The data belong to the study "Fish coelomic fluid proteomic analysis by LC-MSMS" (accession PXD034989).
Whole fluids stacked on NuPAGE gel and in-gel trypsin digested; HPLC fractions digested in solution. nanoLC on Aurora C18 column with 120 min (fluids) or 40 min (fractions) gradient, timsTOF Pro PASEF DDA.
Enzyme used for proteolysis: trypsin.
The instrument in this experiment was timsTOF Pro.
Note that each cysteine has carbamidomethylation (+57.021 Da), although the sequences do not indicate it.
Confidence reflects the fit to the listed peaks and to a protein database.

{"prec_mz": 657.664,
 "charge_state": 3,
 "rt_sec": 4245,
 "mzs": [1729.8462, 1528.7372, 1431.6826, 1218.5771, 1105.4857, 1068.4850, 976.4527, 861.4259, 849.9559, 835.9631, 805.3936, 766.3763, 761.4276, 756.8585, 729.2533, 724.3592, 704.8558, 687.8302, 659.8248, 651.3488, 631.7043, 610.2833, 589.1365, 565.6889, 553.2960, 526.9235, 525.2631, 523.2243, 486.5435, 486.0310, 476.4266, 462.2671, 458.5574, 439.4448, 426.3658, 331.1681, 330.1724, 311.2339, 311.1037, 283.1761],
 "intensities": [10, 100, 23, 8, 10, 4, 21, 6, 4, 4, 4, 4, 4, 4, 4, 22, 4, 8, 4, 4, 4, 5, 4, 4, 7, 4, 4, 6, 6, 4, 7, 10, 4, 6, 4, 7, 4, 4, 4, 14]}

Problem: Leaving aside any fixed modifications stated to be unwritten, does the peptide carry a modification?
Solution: Modifications to report: none.

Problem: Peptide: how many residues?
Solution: Its length is 18 residues.

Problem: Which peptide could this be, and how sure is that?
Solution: TVELPGGVLEDHFDTSVR
Assignment confidence: 99%

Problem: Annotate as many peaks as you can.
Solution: 330.1724: b3; 462.2671: y4; 553.2960: internal PGGVLE; 687.8302: y12^2+; 724.3592: y6; 861.4259: y7; 976.4527: y8; 1105.4857: y9; 1218.5771: y10; 1431.6826: y13; 1528.7372: y14

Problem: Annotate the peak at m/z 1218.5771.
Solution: The signal at m/z 1218.5771 is annotated y10: the last 10 residues (LEDHFDTSVR), charge 1+.

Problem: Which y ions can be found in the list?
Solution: y4, y6, y7, y8, y9, y10, y12, y13 and y14.